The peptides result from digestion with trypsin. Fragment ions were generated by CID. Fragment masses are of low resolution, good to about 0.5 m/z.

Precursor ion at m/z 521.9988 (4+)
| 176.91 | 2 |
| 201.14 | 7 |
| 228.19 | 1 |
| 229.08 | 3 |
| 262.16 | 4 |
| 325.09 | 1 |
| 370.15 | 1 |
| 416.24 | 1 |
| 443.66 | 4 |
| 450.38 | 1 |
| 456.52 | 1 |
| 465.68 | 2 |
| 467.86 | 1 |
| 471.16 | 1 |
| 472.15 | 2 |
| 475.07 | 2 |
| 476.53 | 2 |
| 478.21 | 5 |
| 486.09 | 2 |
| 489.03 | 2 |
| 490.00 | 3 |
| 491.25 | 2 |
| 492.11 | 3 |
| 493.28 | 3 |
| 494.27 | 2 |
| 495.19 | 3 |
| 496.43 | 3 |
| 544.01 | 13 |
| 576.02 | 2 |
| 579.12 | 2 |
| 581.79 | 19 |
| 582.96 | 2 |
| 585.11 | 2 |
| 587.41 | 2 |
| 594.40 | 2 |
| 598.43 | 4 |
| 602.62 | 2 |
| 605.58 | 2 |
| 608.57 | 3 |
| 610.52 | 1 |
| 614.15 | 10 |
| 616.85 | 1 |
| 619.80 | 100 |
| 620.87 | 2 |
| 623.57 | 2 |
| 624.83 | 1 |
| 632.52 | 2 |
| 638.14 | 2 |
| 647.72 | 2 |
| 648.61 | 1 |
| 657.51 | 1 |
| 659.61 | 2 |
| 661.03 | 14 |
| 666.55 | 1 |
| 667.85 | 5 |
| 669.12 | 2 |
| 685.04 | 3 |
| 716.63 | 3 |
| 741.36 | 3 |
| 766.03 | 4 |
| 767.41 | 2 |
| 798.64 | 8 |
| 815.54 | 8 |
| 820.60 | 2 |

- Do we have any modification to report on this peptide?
  Yes. Modification list: oxidation on M14.

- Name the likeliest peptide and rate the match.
  DLNIVVHVQHYENM(ox)DSR, 99%

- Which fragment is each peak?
  262.16 y2
598.43 y9 2+
647.72 y10 2+
766.03 y12 2+
815.54 y13 2+
544.01 y13 3+
581.79 y14 3+
619.80 y15 3+
229.08 b2
201.14 a2